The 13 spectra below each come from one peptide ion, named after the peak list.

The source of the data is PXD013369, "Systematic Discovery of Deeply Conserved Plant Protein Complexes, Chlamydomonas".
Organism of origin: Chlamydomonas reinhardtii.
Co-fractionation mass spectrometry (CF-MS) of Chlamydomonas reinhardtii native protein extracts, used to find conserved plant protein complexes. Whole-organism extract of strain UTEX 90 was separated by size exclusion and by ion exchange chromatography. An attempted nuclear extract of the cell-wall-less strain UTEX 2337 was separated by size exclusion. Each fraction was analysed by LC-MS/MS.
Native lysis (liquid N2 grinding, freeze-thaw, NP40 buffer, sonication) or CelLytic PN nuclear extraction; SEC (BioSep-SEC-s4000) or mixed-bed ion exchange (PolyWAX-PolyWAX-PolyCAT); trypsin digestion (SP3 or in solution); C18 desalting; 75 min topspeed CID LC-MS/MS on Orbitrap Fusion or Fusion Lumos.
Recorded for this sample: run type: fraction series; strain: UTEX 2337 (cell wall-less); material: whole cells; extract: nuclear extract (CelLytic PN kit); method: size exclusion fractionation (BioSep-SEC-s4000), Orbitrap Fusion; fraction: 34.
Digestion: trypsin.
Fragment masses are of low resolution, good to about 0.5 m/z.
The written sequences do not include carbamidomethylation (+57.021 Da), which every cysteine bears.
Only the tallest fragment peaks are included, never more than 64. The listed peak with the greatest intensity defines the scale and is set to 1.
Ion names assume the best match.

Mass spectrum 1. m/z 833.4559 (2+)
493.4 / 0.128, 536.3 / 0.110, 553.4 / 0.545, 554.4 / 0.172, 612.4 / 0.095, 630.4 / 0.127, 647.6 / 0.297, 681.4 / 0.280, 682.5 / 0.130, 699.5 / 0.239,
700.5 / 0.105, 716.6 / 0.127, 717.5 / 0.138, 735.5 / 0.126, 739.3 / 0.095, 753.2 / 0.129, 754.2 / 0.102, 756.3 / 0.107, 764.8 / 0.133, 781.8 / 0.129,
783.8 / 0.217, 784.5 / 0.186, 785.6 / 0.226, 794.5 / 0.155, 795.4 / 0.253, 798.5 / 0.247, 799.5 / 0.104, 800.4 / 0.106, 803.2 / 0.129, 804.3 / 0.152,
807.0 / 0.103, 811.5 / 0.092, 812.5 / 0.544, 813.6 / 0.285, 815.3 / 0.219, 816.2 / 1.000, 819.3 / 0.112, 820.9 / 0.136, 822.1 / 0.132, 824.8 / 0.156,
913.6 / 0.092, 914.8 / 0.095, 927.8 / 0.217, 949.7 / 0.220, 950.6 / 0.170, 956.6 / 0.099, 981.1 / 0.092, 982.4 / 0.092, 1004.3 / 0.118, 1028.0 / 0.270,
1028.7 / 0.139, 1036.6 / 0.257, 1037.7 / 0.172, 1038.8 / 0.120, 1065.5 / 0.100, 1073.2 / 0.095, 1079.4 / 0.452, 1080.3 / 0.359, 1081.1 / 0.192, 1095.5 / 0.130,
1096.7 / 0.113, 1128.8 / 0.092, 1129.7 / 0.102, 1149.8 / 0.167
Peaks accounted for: 553.4 y5; 812.5 b8-H2O; 813.6 b8-H2O iso1; 1036.6 y9; 699.5 b7-H2O; 949.7 y8; 554.4 y5 iso1; 1037.7 y9 iso1; 950.6 y8 iso1; 1149.8 y10; 824.8 prec-H2O(2+); 717.5 b7; 630.4 b6; 700.5 b7-H2O iso1; 612.4 b6-H2O
Likeliest peptide: CLATALSLPWPPLAR, 0.90
PTMs: only the fixed ones | Bond coverage: 4 of 14 | Protein's organism: Chlamydomonas reinhardtii | Measured neutral mass: 1664.897 Da

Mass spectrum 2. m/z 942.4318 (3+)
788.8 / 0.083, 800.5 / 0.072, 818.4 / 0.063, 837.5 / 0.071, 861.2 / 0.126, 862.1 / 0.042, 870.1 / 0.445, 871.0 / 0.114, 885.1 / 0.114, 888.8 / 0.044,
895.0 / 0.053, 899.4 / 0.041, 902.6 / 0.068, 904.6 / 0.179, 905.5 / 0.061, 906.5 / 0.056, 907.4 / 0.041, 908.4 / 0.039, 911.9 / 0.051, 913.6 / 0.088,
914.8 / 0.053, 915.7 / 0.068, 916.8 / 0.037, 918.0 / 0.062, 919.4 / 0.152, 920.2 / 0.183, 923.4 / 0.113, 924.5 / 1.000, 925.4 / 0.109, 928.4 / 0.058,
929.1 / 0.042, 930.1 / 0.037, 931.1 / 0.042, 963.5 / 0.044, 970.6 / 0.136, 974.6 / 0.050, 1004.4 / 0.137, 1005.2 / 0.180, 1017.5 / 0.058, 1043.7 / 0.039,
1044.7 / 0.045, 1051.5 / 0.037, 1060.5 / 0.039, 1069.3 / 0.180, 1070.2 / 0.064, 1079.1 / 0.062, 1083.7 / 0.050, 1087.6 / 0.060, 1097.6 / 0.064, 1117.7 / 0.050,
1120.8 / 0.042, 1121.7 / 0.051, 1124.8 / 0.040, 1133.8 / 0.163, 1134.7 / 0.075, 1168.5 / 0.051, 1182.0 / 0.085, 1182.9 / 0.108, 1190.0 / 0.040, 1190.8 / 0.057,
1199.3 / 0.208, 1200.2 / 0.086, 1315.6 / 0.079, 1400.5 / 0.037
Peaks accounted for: 870.1 y14(2+); 1199.3 y20(2+); 1069.3 y18(2+); 1133.8 y19(2+); 919.4 y15(2+) or y7-H2O; 1004.4 y17(2+); 1315.6 y10; 1097.6 y8; 1087.6 b10; 1168.5 y9
Likeliest peptide: IDSIMEELGVPVQVFACTMDDHYR, 0.90
PTMs: only the fixed ones | Bond coverage: 8 of 23 | Protein's organism: Chlamydomonas reinhardtii | Measured neutral mass: 2824.274 Da

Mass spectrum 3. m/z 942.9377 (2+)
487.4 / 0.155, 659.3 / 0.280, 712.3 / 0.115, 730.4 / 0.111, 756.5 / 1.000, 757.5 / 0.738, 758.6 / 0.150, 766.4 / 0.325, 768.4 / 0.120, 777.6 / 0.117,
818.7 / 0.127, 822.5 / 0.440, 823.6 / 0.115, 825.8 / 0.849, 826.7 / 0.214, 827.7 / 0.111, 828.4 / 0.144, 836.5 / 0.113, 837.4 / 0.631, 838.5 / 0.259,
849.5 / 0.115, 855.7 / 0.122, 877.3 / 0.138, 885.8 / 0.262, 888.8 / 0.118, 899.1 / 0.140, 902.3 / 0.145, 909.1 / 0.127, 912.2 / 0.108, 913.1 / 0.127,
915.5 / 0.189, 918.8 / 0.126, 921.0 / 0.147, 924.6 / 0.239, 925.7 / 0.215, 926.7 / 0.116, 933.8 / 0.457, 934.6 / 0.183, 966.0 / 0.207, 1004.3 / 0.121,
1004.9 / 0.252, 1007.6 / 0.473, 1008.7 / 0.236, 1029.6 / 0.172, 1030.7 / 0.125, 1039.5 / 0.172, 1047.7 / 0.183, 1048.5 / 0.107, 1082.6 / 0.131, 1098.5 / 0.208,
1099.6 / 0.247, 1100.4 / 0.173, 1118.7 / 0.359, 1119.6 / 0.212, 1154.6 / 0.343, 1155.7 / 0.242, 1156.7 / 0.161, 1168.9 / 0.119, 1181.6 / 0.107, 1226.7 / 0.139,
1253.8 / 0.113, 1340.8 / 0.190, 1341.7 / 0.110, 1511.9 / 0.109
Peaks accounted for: 837.4 y8; 1007.6 y10; 933.8 prec-H2O(2+); 1118.7 b12; 1154.6 y11; 766.4 y7; 838.5 y8 iso1; 1155.7 y11 iso1; 1008.7 y10 iso1; 1119.6 b12 iso1; 1047.7 b11; 1029.6 b11-H2O; 1030.7 b11-H2O iso1; 849.5 a9; 712.3 b8-H2O; 1253.8 y12; 730.4 b8; 1048.5 b11 iso1
Likeliest peptide: TQAGGTDVFAVACTDGSVK at M+1, 0.85
PTMs: only the fixed ones | Bond coverage: 5 of 18 | Measured neutral mass: 1883.861 Da (M+1 peak)

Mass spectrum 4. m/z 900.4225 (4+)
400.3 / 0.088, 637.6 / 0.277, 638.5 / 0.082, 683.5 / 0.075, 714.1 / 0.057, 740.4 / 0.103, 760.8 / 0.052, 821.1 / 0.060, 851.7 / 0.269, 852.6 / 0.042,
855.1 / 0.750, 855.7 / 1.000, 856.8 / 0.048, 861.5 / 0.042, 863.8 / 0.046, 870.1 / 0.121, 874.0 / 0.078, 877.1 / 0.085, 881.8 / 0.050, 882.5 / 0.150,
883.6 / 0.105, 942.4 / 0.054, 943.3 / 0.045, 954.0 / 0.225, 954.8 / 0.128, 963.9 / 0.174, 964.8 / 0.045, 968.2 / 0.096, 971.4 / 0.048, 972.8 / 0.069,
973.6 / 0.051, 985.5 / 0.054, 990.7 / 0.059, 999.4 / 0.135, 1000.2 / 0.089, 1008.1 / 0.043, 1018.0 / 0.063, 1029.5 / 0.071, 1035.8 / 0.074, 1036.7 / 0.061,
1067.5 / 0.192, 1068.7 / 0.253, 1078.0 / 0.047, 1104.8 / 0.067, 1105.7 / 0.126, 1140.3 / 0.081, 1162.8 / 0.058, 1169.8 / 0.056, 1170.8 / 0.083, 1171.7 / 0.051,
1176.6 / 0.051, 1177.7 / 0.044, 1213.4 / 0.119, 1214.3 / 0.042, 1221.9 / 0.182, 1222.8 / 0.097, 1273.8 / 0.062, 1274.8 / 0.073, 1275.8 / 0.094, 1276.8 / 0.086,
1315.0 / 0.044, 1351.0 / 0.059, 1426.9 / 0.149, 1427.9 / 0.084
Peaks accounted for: 954.0 b26(3+); 1067.5 b30(3+); 1221.9 b23(2+); 1426.9 b13-H2O; 740.4 y7; 400.3 y3; 877.1 b24(3+); 1427.9 b13-H2O iso1; 1140.3 b22(2+); 683.5 y6; 1104.8 b21(2+); 971.4 y9; 1078.0 y20(2+)
Likeliest peptide: LLHLGVEHGYLDPSPHNEAGAAYWACGPADPQR, 0.90
PTMs: only the fixed ones | Bond coverage: 8 of 32 | Protein's organism: Chlamydomonas reinhardtii | Measured neutral mass: 3597.661 Da

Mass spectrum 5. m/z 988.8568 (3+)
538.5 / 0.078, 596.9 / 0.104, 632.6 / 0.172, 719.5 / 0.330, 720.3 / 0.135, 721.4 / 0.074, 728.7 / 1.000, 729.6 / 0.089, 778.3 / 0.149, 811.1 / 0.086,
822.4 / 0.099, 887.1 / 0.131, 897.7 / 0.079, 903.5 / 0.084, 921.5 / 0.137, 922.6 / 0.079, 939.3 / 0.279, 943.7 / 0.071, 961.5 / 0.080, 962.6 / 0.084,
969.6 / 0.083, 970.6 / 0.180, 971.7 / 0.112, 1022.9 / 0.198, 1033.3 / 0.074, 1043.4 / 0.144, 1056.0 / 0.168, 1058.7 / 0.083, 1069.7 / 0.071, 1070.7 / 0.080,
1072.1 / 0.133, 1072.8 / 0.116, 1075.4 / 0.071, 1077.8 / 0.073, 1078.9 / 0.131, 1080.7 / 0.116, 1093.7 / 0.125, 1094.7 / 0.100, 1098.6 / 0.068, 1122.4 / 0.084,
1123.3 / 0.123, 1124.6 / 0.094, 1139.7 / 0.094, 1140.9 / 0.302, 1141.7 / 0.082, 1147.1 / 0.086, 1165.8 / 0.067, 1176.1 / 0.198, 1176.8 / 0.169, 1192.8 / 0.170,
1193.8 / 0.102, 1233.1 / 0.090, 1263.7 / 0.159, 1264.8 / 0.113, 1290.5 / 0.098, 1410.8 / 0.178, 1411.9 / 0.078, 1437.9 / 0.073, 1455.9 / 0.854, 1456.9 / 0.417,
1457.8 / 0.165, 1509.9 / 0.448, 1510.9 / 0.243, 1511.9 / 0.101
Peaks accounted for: 728.7 y14(2+); 1455.9 y14; 1509.9 b15; 1456.9 y14 iso1; 719.5 y14-H2O(2+); 1140.9 y22(2+); 1510.9 b15 iso1; 1176.1 y23(2+); 1022.9 y20(2+); 1410.8 b14 or y27(2+); 632.6 b13(2+); 1192.8 b12; 1263.7 b13; 778.3 y15(2+); 921.5 b9; 1072.1 y21(2+); 887.1 y17(2+); 1093.7 b11; 1264.8 b13 iso1; 596.9 b12(2+); 1193.8 b12 iso1; 1094.7 b11 iso1; 822.4 b8; 1290.5 y25(2+); 1139.7 b22(2+); 1233.1 y24(2+); 903.5 y26(3+) or b9-H2O; 1058.7 y10; 922.6 b9 iso1; 1437.9 y14-H2O; 943.7 y9
Likeliest peptide: SGLQDLAHVTAVAFVPGQDDKQVLVGTAK, 0.99
PTMs: none | Bond coverage: 14 of 28 | Protein's organism: Chlamydomonas reinhardtii | Measured neutral mass: 2963.549 Da

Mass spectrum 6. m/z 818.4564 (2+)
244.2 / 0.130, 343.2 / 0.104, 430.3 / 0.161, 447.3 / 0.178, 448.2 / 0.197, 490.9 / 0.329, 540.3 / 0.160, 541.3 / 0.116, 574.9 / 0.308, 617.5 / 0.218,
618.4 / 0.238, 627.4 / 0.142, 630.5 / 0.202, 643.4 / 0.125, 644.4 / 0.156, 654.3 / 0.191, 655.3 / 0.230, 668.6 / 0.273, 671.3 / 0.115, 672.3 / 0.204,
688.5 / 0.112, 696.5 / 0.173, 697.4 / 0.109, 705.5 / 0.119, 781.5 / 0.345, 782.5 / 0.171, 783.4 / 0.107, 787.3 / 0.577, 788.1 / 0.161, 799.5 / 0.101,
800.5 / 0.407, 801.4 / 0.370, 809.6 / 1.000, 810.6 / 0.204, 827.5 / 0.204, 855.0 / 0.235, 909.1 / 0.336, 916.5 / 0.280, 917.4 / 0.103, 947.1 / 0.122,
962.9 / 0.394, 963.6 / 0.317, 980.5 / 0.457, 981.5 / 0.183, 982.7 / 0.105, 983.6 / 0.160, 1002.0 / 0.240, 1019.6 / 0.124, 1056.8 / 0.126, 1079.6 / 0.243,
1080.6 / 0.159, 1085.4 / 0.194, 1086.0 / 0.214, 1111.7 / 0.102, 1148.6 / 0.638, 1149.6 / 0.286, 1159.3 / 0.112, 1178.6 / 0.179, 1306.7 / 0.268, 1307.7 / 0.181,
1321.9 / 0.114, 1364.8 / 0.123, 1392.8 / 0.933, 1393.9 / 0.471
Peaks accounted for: 1392.8 b13; 1393.9 b13 iso1; 668.6 a6; 617.5 y6; 827.5 y8; 696.5 b6; 244.2 y2; 1019.6 b9; 1321.9 b12
Likeliest peptide: RQSPINIPLNTSAPK, 0.90
PTMs: none | Bond coverage: 5 of 14 | Protein's organism: Chlamydomonas reinhardtii | Measured neutral mass: 1634.898 Da

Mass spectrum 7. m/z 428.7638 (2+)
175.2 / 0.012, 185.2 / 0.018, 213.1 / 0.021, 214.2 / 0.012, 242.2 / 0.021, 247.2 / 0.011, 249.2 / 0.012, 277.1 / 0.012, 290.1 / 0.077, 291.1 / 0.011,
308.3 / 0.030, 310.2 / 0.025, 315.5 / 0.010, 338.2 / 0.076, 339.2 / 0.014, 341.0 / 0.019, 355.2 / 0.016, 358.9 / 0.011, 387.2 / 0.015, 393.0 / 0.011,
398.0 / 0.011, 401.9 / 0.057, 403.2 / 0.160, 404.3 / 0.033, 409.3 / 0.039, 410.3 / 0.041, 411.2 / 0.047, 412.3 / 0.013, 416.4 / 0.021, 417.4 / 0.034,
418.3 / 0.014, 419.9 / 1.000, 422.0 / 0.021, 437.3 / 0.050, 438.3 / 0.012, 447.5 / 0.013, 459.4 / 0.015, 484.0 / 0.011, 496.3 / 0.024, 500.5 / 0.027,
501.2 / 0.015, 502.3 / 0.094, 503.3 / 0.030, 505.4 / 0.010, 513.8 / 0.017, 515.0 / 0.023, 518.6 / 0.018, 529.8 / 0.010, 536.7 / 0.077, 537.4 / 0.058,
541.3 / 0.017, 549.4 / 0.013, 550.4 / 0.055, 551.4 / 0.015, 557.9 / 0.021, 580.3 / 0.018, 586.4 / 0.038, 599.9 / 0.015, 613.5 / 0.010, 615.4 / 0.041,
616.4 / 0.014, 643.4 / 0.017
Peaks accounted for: 419.9 prec-H2O(2+); 403.2 y3; 502.3 y4; 290.1 y2; 338.2 b3-NH3; 550.4 b5-NH3; 437.3 b4-NH3; 615.4 y5; 404.3 y3 iso1; 503.3 y4 iso1; 242.2 b2; 551.4 b5-NH3 iso1; 616.4 y5 iso1; 438.3 b4-NH3 iso1
Likeliest peptide: QLIVIDR, 0.95
PTMs: none | Bond coverage: 4 of 6 | Protein's organism: Chlamydomonas reinhardtii | Measured neutral mass: 855.513 Da

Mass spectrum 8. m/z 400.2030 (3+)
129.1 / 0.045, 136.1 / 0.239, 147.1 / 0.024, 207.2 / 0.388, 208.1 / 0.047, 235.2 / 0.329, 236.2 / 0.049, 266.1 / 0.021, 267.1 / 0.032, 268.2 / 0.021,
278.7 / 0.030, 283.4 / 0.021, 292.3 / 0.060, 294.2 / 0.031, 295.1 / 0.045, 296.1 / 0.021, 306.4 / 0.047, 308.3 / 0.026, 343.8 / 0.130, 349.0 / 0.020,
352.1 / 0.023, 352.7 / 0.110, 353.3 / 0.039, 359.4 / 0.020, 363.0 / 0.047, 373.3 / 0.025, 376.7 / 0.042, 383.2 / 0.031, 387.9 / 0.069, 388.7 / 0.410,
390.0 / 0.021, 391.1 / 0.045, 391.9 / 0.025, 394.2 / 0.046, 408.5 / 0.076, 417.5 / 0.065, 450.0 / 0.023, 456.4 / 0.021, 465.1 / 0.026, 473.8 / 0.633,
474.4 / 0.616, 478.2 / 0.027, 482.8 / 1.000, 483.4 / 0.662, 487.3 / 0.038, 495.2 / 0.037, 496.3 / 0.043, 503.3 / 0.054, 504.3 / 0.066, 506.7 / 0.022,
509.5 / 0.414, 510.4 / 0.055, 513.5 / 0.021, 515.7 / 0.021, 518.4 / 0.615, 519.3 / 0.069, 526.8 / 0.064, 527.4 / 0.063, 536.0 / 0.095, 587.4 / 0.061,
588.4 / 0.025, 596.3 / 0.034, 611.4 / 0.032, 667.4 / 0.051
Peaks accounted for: 482.8 y8(2+); 518.4 y9(2+); 207.2 a2; 235.2 b2; 136.1 imm(Y); 496.3 y4; 495.2 b4; 383.2 y3; 147.1 y1
Likeliest peptide: YAMEAHLVHK, 0.99
PTMs: none | Bond coverage: 6 of 9 | Protein's organism: Chlamydomonas reinhardtii | Measured neutral mass: 1197.587 Da

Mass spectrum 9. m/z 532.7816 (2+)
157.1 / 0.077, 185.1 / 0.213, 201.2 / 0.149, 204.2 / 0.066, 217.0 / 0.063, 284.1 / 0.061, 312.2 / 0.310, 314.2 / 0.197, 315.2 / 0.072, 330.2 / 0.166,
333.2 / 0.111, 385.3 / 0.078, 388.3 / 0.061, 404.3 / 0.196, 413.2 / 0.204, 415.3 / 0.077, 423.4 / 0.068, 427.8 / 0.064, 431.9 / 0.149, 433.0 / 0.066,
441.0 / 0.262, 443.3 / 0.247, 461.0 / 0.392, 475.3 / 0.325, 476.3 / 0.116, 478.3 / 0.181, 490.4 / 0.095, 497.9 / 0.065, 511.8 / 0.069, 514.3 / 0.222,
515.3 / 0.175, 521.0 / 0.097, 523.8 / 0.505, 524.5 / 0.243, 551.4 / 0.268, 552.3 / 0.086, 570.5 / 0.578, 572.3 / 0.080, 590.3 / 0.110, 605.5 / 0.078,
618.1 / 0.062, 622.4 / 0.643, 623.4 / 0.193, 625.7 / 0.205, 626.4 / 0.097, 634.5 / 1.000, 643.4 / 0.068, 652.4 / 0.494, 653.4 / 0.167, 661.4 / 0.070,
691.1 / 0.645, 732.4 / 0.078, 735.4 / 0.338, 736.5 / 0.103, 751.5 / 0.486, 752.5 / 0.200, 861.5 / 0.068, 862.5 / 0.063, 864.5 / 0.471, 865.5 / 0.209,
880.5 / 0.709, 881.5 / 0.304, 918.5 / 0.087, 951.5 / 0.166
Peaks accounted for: 622.4 y6; 523.8 prec-H2O(2+); 864.5 y8; 735.4 y7; 475.3 y5; 443.3 b4; 865.5 y8 iso1; 404.3 y4; 623.4 y6 iso1; 951.5 y9; 330.2 b3; 201.2 b2; 476.3 y5 iso1; 333.2 y3; 590.3 b5; 736.5 y7 iso1; 918.5 b9; 572.3 b5-H2O; 605.5 y6-NH3; 732.4 b7; 415.3 a4; 661.4 b6; 643.4 b6-H2O; 861.5 b8; 204.2 y2
Likeliest peptide: LSELFAAEGK, 0.99
PTMs: none | Bond coverage: 9 of 9 | Protein's organism: Chlamydomonas reinhardtii | Measured neutral mass: 1063.549 Da

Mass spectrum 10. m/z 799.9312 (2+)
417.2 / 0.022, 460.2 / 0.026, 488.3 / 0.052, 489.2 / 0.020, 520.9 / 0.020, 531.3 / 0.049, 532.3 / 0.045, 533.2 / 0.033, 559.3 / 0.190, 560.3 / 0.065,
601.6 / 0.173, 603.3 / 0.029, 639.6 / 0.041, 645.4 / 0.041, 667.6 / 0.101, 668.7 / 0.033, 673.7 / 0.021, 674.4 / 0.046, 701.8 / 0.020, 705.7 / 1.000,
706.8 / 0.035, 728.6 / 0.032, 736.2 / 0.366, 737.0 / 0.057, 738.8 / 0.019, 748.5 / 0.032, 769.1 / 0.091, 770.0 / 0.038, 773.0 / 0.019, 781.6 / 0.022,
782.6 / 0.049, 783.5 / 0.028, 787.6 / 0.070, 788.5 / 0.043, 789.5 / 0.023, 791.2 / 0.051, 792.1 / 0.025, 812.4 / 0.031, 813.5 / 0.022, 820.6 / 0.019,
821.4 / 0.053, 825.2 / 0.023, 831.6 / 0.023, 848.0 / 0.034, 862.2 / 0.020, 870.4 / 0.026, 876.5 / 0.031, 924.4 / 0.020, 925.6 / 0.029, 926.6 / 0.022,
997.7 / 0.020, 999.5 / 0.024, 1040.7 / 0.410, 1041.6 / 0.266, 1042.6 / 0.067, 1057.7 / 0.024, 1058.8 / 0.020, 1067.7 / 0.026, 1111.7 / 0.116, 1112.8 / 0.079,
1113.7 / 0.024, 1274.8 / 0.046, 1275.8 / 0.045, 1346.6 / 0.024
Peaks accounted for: 1040.7 y12; 736.2 y16(2+); 1041.6 y12 iso1; 559.3 b6; 1111.7 y13; 1112.8 y13 iso1; 787.6 y9; 560.3 b6 iso1; 488.3 b5; 531.3 a6; 674.4 y8; 1274.8 y14; 532.3 y6; 1275.8 y14 iso1; 788.5 y9 iso1; 812.4 b9; 603.3 y7; 460.2 a5; 1067.7 b12; 489.2 b5 iso1; 520.9 y12(2+)
Likeliest peptide: GAPVYAPGVLAASGGVGR, 0.90
PTMs: none | Bond coverage: 8 of 17 | Protein's organism: Chlamydomonas reinhardtii | Measured neutral mass: 1597.848 Da

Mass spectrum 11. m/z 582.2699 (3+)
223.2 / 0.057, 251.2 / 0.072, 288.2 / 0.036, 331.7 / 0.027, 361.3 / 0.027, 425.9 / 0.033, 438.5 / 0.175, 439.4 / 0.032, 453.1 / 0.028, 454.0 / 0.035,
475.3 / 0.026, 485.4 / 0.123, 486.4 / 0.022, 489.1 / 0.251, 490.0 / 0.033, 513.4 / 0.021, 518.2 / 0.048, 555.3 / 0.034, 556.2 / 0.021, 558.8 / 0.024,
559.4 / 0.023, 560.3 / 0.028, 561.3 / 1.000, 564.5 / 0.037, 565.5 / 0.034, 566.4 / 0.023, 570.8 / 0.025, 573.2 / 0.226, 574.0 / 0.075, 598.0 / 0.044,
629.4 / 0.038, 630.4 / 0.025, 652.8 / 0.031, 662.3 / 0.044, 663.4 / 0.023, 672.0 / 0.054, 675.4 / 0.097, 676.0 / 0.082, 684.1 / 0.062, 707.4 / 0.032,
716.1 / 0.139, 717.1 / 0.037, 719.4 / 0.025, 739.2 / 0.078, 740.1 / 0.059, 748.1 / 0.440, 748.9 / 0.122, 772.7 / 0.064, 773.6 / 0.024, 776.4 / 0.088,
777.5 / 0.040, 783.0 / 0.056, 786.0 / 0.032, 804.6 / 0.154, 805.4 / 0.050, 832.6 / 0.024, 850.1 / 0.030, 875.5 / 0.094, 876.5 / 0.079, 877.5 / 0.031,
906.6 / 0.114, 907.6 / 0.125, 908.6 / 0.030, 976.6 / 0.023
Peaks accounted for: 748.1 y12(2+); 804.6 y13(2+); 485.4 b8(2+); 776.4 y6; 251.2 b2; 223.2 a2; 777.5 y6 iso1; 629.4 y5; 707.4 b6; 558.8 b9(2+)
Likeliest peptide: HIQGDRM[Oxidation]DFPEVER, 0.99
PTMs: oxidation on M7 | Bond coverage: 5 of 13 | Protein's organism: Chlamydomonas reinhardtii | Measured neutral mass: 1743.788 Da

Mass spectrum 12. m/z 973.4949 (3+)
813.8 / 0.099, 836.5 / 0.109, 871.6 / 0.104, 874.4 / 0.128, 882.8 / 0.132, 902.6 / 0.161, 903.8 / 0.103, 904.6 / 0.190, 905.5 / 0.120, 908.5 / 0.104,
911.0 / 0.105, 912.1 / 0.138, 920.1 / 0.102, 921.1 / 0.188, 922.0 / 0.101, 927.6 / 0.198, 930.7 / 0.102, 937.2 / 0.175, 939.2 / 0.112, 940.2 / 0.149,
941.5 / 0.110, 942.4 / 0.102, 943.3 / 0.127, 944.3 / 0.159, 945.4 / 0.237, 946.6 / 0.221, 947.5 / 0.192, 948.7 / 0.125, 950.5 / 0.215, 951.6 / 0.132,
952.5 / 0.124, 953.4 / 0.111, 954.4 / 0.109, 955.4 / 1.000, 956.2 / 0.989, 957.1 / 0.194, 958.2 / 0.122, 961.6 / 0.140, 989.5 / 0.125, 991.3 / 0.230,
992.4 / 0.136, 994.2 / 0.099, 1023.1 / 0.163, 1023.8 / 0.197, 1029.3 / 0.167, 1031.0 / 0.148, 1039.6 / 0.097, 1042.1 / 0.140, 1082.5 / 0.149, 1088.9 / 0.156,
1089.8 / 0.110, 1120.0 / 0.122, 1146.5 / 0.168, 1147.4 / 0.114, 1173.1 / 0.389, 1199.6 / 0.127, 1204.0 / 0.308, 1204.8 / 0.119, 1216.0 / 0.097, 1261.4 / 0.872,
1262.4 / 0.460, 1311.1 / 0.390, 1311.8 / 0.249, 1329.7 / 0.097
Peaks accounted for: 1261.4 y22(2+); 1311.1 y23(2+); 1204.0 y21(2+); 945.4 b10; 1023.1 y18(2+); 930.7 y16(2+)
Likeliest peptide: LGGAVDDDMANLLVAQLLYLDSVDNKR, 0.90
PTMs: none | Bond coverage: 6 of 26 | Protein's organism: Chlamydomonas reinhardtii | Measured neutral mass: 2917.463 Da

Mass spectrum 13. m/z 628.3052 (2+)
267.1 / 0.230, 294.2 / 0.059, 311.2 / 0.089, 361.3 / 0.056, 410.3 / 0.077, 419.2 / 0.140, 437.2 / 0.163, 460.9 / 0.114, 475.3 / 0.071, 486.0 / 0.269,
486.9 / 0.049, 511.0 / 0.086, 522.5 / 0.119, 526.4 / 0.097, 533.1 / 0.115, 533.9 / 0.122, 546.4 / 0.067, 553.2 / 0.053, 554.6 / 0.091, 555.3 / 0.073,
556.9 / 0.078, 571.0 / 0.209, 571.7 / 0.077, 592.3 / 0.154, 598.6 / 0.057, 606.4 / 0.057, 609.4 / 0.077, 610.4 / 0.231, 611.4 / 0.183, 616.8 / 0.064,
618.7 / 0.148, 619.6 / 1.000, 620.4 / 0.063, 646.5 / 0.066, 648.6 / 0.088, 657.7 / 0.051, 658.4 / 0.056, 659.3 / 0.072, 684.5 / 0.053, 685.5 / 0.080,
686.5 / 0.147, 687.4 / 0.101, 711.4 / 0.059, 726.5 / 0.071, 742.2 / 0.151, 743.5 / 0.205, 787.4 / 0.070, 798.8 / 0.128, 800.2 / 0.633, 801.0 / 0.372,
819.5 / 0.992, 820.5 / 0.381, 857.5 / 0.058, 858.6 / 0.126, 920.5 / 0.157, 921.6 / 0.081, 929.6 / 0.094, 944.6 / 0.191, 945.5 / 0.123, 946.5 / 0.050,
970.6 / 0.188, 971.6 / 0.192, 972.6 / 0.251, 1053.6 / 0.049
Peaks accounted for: 619.6 prec-H2O(2+); 819.5 y8; 820.5 y8 iso1; 437.2 b4; 920.5 y9; 419.2 b4-H2O; 460.9 y9(2+); 526.4 y10(2+); 921.6 y9 iso1; 410.3 y8(2+)
Likeliest peptide: FGMTPGFEGGKK, 0.98
PTMs: none | Bond coverage: 3 of 11 | Protein's organism: Chlamydomonas reinhardtii | Measured neutral mass: 1254.596 Da